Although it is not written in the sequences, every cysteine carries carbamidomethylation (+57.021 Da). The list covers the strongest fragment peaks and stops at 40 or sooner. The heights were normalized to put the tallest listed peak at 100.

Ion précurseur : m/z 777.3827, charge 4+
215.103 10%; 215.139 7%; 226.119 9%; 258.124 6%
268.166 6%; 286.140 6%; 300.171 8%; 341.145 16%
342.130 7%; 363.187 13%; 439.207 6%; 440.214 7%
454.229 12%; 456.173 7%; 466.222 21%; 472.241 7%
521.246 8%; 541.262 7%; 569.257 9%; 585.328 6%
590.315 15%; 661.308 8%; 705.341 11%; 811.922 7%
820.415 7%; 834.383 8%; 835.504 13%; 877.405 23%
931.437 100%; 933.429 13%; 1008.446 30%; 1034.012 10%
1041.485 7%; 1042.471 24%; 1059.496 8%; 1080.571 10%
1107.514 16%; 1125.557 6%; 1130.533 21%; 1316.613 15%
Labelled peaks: 363.187 y3, 590.315 y5, 705.341 y6, 834.383 y7, 931.437 y8, 466.222 y8(2+), 1059.496 y9, 1130.533 y10, 1316.613 y11, 877.405 b8, 439.207 b8(2+), 1008.446 b9, 1107.514 b10, 661.308 b12(2+), 1041.485 y9-H2O, 1042.471 y9-NH3, 521.246 y9-H2O(2+), 215.103 int. VD, 215.139 int. TL, 226.119 int. QP, 258.124 int. WA, 286.140 int. VDA, 300.171 int. LW, 342.130 int. PED, 456.173 int. PEDN, 569.257 int. PEDNL
Candidate: VANKEGYDMVVDAATLLWAQPEDNLSEK
Assignment confidence: high, 90%
Alternative assignments: -
Molecular formula: C136H212N34O47S | Calculated mass: 3105.4965 Da | Mass error: +1.7 ppm | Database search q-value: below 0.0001 | Protein: Chaperone protein skp (VSAL_I2418, B6EK48) | Position in protein: 138-165

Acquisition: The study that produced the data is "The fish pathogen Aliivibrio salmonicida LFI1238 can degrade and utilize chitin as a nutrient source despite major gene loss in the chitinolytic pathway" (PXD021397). The origin of the sample is Aliivibrio salmonicida LFI1238. The sample: strain: LFI1238; medium: minimal medium with 1% beta-chitin as sole carbon source; time: mid-exponential phase. Proteins were cut into peptides with trypsin. Setup: Q Exactive, HCD.